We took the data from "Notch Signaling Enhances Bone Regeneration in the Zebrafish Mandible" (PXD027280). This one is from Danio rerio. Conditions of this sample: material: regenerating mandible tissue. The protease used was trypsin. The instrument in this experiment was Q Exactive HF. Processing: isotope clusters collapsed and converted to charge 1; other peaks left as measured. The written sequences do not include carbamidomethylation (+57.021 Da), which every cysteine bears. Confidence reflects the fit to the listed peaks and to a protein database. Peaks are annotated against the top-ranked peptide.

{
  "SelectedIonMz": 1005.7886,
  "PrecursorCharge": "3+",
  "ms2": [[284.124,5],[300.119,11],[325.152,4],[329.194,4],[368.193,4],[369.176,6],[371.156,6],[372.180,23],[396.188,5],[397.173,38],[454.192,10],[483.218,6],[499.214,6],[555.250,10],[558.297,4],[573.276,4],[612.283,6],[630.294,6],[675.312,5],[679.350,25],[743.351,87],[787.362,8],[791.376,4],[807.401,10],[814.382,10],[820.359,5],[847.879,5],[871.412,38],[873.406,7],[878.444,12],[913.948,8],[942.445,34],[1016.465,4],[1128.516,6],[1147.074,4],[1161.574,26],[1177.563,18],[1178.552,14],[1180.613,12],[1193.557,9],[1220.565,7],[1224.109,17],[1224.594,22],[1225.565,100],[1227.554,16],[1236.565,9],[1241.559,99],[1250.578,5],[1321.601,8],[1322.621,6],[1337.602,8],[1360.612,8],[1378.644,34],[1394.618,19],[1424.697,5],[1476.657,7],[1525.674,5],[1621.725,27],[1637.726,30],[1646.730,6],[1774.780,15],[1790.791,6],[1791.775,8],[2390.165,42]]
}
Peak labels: 329.194 (y3); 573.276 (y5); 630.294 (y6); 743.351 (y7); 372.180 (y7(2+)); 814.382 (y8); 871.412 (y9); 942.445 (y10); 1128.516 (y12); 1241.559 (y13); 1637.726 (y17); 847.879 (y18(2+)); 396.188 (b5); 791.376 (b10); 1016.465 (b12); 1220.565 (b14); 1321.601 (b15); 1378.644 (b16); 1774.780 (b20); 679.350 (y7-64); 878.444 (y10-64); 1177.563 (y13-64); 612.283 (y13-18(2+)); 1360.612 (b16-18); 368.193 (a5); 300.119 (int P[Oxidation]GE); 325.152 (int GPP[Oxidation]G); 369.176 (int TGPP[Oxidation]); 371.156 (int P[Oxidation]GEA); 397.173 (int PP[Oxidation]GE); 499.214 (int P[Oxidation]GEAGA)
Call: GAP[Oxidation]GPPGPSGPQGFTGPP[Oxidation]GEP[Oxidation]GEAGAP[Oxidation]GPM[Oxidation]GPR
Reliability: outside chance
Other candidates: GAP[Oxidation]GPPGPSGPQGFTGPP[Oxidation]GEP[Oxidation]GEAGAP[Oxidation]GP[Oxidation]MGPR [outside chance]
The site of the modification is ambiguous.